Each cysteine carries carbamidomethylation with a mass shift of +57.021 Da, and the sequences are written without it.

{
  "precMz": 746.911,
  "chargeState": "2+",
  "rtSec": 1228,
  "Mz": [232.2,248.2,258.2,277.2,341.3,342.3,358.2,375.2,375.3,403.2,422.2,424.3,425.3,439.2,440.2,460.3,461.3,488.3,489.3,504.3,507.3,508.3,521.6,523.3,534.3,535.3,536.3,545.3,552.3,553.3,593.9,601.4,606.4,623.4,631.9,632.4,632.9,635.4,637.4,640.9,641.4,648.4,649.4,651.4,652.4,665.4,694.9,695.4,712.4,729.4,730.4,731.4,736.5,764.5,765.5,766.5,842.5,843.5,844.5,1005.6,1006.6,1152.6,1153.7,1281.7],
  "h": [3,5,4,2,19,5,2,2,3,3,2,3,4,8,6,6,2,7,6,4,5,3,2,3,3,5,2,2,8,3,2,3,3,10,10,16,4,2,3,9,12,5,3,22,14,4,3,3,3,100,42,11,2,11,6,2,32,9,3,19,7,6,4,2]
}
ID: LVQFYIPQEISR, probability 99%
PTMs: none
Elemental formula: C70H109N17O19
Intensity explained: 65%
Backbone bonds with an ion: 8 of 11
Protein match: V-type proton ATPase subunit a, vacuolar isoform (VPH1, P32563)
Protein positions: 16-27
Species: Saccharomyces cerevisiae
Cleavage: one end was not made by the enzyme
Residues whose order the peaks leave open: L1-V2, I10-R12
Assignments: y3 at 375.3; y4 at 504.3; y5 at 632.4; y6 at 729.4; y7 at 842.5; y8 at 1005.6; y9 at 1152.6; y10²⁺ at 640.9; b3 at 341.3; b4 at 488.3; b5 at 651.4; b6 at 764.5; y3-NH3 at 358.2; y6-NH3 at 712.4; y10-H2O²⁺ at 631.9; a4 at 460.3; a5 at 623.4; a6 at 736.5; y6 iso1 at 730.4; b6 iso1 at 765.5; y8 iso1 at 1006.6; y9 iso1 at 1153.7

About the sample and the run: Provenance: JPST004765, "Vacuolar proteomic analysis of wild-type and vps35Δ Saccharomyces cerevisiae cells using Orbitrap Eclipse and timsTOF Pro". Sample from Saccharomyces cerevisiae. Sample details: strain: BY4741; material: isolated vacuoles; genotype: wild type; time: stationary phase. Proteolysis: trypsin. Low-resolution MS/MS; allow 0.5 m/z on fragment masses.